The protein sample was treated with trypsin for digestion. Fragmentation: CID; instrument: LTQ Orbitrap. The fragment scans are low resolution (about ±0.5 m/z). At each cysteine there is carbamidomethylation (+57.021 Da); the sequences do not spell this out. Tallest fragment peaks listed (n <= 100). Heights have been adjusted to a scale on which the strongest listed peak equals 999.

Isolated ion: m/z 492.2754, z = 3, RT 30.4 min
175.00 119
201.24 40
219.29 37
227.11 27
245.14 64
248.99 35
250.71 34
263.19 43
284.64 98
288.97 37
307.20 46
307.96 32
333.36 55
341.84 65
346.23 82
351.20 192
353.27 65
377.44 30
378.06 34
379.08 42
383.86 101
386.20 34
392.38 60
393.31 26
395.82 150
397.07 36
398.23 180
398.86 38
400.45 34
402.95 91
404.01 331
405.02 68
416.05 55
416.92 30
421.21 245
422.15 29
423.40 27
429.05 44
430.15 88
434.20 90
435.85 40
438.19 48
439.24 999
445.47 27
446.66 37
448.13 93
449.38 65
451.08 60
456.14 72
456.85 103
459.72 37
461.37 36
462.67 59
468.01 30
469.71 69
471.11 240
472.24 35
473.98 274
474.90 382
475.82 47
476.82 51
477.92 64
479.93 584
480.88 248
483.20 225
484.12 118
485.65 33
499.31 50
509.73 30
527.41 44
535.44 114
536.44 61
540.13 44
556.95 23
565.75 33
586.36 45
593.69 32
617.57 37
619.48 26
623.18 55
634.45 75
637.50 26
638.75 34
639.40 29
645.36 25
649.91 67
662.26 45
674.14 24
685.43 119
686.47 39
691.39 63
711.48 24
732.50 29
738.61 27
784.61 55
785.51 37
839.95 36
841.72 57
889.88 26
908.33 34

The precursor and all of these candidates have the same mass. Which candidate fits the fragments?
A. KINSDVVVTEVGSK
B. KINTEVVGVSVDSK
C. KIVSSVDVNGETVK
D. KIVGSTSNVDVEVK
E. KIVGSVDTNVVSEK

Choice B (KINTEVVGVSVDSK). b and y ions matched to peaks: 4 for A, 20 for B, 6 for C, 8 for D and 8 for E.

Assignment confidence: 99%
Explained peaks: 346.23 [y7++], 383.86 [b7-H2O++], 395.82 [y8++], 421.21 [b8++], 430.15 [y4-H2O], 439.24 [b4-H2O], 448.13 [y4], 471.11 [b9++], 535.44 [y5], 586.36 [b5], 634.45 [y6], 685.43 [b6], 686.47 [b6 iso1], 691.39 [y7], 784.61 [b7]